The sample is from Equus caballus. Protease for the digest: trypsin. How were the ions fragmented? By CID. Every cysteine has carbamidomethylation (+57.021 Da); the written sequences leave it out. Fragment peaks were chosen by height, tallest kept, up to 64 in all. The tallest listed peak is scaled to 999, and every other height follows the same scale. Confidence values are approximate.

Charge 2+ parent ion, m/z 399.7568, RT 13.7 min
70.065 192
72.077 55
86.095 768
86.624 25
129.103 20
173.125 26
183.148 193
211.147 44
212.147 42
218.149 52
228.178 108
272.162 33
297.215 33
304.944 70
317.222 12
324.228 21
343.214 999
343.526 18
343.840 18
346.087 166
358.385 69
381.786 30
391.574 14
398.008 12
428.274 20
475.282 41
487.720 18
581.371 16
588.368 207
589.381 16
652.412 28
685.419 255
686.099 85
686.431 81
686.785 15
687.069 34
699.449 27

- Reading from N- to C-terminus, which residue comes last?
  That is lysine (K).

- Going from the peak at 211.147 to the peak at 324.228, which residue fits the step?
  Subtraction gives 113.081, which matches the residue mass of leucine or isoleucine (L/I) (113.084).

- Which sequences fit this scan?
  IPLGTVAK 99%

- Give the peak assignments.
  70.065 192 imm P
72.077 55 unknown
86.095 768 imm L/I
86.624 25 unknown
129.103 20 y1-H2O
173.125 26 unknown
183.148 193 a2
211.147 44 b2
212.147 42 unknown
218.149 52 y2
228.178 108 unknown
272.162 33 int LGT
297.215 33 unknown
304.944 70 unknown
317.222 12 y3
324.228 21 b3
343.214 999 y7^2
343.526 18 unknown
343.840 18 unknown
346.087 166 unknown
358.385 69 unknown
381.786 30 unknown
391.574 14 unknown
398.008 12 unknown
428.274 20 unknown
475.282 41 y5
487.720 18 unknown
581.371 16 b6
588.368 207 y6
589.381 16 unknown
652.412 28 b7
685.419 255 y7
686.099 85 unknown
686.431 81 unknown
686.785 15 unknown
687.069 34 unknown
699.449 27 unknown

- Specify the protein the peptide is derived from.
  Spermatogenesis-associated protein 31E1-like (LOC102147401, A0A5F5PHU1), residues 183 to 190; number of other genes with the same peptide: 1.

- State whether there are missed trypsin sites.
  There are none.